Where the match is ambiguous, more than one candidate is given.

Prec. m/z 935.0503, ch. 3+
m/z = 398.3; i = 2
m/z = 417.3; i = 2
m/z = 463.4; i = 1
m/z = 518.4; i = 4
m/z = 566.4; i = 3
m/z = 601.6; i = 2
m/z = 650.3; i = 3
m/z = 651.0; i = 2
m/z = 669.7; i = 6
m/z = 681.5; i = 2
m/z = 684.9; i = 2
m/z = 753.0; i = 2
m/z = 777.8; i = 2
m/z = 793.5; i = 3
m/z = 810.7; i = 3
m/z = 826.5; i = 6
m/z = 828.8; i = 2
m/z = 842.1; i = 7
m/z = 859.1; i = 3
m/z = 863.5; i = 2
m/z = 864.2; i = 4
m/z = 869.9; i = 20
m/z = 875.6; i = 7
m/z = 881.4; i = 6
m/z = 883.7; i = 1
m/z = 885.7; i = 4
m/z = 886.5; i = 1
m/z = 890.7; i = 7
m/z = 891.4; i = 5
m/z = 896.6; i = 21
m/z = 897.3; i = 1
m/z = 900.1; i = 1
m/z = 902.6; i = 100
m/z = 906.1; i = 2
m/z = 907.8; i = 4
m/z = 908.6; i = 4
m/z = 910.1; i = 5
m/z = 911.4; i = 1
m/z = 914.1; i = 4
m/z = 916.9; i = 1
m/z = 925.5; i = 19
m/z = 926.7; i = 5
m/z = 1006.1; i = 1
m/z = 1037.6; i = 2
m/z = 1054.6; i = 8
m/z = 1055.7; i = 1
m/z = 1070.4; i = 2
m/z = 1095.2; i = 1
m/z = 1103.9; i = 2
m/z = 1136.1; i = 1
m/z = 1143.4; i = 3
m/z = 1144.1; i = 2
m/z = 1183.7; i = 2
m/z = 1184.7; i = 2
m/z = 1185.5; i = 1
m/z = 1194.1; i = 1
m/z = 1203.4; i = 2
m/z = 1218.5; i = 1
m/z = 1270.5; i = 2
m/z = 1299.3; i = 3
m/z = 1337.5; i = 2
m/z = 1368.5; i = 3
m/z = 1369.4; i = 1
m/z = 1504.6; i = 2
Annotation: 518.4 y5, 566.4 b5-H3PO4, 650.3 b10++, 681.5 y6, 684.9 b11-H3PO4++, 753.0 y13++, 793.5 b6, 826.5 b14-H3PO4++, 902.6 prec-H3PO4+++, 925.5 y8, 926.7 y8 isotope, 1054.6 y9, 1055.7 y9 isotope, 1183.7 y10
Possible sequences: {"RLKS[Phospho]VEDEM[Oxidation]DS[Phospho]PGEEPFYTGQGR": "99%"}
Elemental formula: C111H173N31O48P2S
Calculated monoisotopic mass: 2802.1245 Da
Mass error: +1.6 ppm
Cleavages seen: 7 of 22
Protein: Nuclear factor 1 A-type (Nfia, Q02780)
Taxon: Mus musculus

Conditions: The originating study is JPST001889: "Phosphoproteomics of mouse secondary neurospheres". The analysed material came from Mus musculus. Sample conditions: material: secondary neurospheres (neural stem cells). Proteolysis: trypsin. Note that the instrument was LTQ Orbitrap. The fragment scans are low resolution (about ±0.5 m/z).